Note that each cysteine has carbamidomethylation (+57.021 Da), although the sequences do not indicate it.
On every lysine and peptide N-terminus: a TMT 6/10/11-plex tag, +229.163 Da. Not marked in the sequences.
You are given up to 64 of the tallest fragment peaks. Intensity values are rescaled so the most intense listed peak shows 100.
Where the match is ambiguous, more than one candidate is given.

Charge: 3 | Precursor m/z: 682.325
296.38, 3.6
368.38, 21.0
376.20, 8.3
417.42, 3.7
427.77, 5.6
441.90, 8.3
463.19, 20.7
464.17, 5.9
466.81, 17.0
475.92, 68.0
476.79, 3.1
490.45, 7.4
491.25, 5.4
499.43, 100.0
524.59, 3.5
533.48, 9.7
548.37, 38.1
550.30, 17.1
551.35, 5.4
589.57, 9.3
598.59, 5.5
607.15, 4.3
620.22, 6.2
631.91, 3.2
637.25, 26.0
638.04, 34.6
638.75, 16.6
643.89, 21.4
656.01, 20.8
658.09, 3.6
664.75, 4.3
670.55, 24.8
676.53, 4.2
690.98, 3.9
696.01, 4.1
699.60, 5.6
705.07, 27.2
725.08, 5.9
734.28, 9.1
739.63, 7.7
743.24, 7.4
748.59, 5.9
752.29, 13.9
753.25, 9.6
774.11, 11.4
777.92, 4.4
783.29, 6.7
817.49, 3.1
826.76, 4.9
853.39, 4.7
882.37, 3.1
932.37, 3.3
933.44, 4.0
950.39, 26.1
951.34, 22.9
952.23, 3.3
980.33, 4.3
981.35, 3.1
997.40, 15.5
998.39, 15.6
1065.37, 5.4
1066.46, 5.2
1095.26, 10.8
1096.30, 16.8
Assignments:
mz,ion
376.20,y1
463.19,y2
550.30,y3
637.25,y4
752.29,y5
853.39,y6
950.39,y7
475.92,y7 2+
1065.37,y8
533.48,y8 2+
980.33,b6
1095.26,b7
548.37,b7 2+
705.07,b10 2+
734.28,y5-H2O
932.37,y7-H2O
466.81,y7-H2O 2+
368.38,b5-H3PO4 2+
882.37,b6-H3PO4
441.90,b6-H3PO4 2+
997.40,b7-H3PO4
499.43,b7-H3PO4 2+
638.04,b9-H2O 2+
743.24,b12-H3PO4 2+
464.17,y2 isotope
551.35,y3 isotope
981.35,b6 isotope
Ranked matches:
1) IAS[Phospho]HDFDPTDSSSK, firm
Mods: phosphorylation on S3 | Chemical formula: C79[13C]8H136N19[15N]2O33P | Monoisotopic mass: 2043.9556 Da | Backbone bonds with an ion: 8 of 13 | Observed mass: 2043.953 Da | Stretches of unproven order: I1-F6

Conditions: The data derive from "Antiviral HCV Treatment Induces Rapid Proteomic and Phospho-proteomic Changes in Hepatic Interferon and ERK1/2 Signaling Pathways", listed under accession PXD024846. Derived from Homo sapiens. Sample details: material: liver biopsy; clinical group: chronic hepatitis C virus infection; treatment: before and after direct-acting antiviral therapy mixed in TMT plex. Run on Orbitrap Fusion. Fragment tolerance: 0.5 m/z.